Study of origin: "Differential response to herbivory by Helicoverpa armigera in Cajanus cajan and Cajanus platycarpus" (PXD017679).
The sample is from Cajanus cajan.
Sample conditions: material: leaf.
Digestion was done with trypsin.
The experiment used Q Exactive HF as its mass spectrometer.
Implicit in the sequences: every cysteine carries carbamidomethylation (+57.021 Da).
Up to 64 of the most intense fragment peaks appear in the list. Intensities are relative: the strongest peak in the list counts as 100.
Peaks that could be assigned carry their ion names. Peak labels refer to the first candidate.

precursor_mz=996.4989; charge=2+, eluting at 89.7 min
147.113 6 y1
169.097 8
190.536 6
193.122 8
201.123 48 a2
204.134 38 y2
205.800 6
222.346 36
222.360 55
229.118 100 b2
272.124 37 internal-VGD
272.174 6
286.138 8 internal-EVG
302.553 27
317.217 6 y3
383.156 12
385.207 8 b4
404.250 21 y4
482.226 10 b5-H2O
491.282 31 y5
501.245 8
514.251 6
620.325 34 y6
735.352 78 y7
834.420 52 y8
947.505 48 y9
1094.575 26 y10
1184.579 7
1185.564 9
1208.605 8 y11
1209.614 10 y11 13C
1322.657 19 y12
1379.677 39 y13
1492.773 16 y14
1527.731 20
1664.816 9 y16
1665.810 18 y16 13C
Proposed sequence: VEVGDLGNNFLVDESSLGK - high, 99%
Elemental formula: C86H138N22O32
Monoisotopic mass: 1990.9848 Da
Explained intensity: 76%
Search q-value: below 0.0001
Measured neutral mass: 1990.983 Da
Residues the ladder does not order: V1-E2